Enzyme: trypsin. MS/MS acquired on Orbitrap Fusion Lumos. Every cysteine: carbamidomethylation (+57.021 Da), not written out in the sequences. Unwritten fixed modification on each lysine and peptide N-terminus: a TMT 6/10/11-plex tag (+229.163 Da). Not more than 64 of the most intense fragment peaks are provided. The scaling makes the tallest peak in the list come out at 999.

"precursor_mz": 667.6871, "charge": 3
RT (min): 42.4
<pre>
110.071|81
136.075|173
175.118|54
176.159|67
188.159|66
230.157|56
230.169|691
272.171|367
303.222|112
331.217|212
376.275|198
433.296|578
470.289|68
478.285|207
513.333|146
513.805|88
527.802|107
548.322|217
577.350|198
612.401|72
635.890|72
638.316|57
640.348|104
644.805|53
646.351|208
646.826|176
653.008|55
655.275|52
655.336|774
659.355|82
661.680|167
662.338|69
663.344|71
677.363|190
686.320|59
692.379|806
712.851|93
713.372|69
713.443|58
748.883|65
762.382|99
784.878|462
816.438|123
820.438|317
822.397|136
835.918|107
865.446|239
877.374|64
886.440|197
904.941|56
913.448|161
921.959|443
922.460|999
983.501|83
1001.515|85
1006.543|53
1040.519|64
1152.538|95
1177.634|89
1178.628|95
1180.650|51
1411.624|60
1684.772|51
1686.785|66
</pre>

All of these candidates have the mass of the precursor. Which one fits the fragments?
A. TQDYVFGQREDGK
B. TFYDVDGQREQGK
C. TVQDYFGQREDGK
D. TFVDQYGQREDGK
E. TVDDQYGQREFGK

Candidate D. A count of matched b and y ions gives 9 for A, 7 for B, 9 for C, 16 for D and 6 for E.

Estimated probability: 0.99
Marked peaks: 376.275 [y1], 433.296 [y2], 548.322 [y3], 677.363 [y4], 655.336 [y9(2+)], 712.851 [y10(2+)], 762.382 [y11(2+)], 835.918 [y12(2+)], 331.217 [b1], 478.285 [b2], 577.350 [b3], 692.379 [b4], 820.438 [b5], 983.501 [b6], 1040.519 [b7], 784.878 [b11(2+)], 659.355 [y4-H2O], 816.438 [y5-NH3], 1001.515 [y7-NH3], 646.826 [y9-NH3(2+)], 303.222 [a1], 661.680 [parent-H2O(3+)], 136.075 [imm Y], 230.169 [tag ion]